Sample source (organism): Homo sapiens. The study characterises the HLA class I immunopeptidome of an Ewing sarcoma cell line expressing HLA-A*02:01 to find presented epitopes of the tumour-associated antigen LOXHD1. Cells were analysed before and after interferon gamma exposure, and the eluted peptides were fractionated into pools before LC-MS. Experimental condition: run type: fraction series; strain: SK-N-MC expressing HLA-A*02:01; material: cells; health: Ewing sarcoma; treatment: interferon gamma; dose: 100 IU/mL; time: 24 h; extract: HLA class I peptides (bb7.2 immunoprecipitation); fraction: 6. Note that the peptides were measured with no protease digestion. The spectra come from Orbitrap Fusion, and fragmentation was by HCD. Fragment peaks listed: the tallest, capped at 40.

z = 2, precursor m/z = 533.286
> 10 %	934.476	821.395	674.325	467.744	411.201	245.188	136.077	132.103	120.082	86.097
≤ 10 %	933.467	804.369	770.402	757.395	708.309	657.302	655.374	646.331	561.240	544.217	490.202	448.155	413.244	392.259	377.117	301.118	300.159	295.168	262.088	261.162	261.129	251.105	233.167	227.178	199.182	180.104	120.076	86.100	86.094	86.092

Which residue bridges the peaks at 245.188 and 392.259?
The two peaks differ by 147.071; this matches phenylalanine (F), residue mass 147.068.

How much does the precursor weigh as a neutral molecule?
Take the m/z, subtract 1.00728, multiply what remains by 2, and you get 1064.557 Da.

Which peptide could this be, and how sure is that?
LM[Oxidation]NDAIFLL [high, 99%]

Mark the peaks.
132.103 y1 | 245.188 y2 | 392.259 y3 | 261.129 b2 | 490.202 b4 | 561.240 b5 | 674.325 b6 | 821.395 b7 | 934.476 b8 | 544.217 b5-17 | 657.302 b6-17 | 757.395 b7-64 | 804.369 b7-17 | 646.331 a6 | 233.167 IF-28 internal | 261.162 IF internal | 262.088 M[Oxidation]N internal | 300.159 DAI internal | 301.118 NDA internal | 377.117 M[Oxidation]ND internal | 448.155 M[Oxidation]NDA internal | 86.097 immonium L/I | 120.082 immonium F
Another precursor seems to contribute: ILADLEDYL, 2+, precursor 532.78. Ions: 227.178 b2 | 295.168 y2 | 413.244 b4 | 655.374 b6 | 770.402 b7 | 933.467 b8